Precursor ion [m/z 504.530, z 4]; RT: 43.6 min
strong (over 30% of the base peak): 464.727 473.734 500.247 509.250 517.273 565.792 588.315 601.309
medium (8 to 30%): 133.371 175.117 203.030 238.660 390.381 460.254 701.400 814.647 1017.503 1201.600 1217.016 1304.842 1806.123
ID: DRHAAFFTALALIAGGVER 99%
Mods: none
Calculated monoisotopic mass: 2014.0748 Da
Explained intensity: 87%
From protein: Adenylosuccinate lyase (C3Y92_19930, A0A4P6HRR1)
Observed mass: 2014.091 Da
Fragment assignments: 175.12 (y1+) | 460.25 (y4+) | 517.27 (y5+) | 588.32 (y6+) | 701.40 (y7+) | 473.73 (b8++) | 1017.50 (b9+) | 509.25 (b9++) | 565.79 (b10++) | 1201.60 (b11+) | 601.31 (b11++) | 500.25 (y5-NH3+) | 464.73 (b8-H2O++)

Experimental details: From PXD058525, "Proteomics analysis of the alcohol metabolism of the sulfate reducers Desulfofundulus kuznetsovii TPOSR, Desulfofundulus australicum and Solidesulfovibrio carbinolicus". Experimental condition: material: cells; genotype: wild type; treatment: electron donor: ethanol; dose: 20 mM; medium: sulfate basal medium with cobalt and vitamin B12; time: mid-exponential phase. The proteins had been digested by trypsin. Note that the data were acquired on Orbitrap Exploris 480 with HCD fragmentation.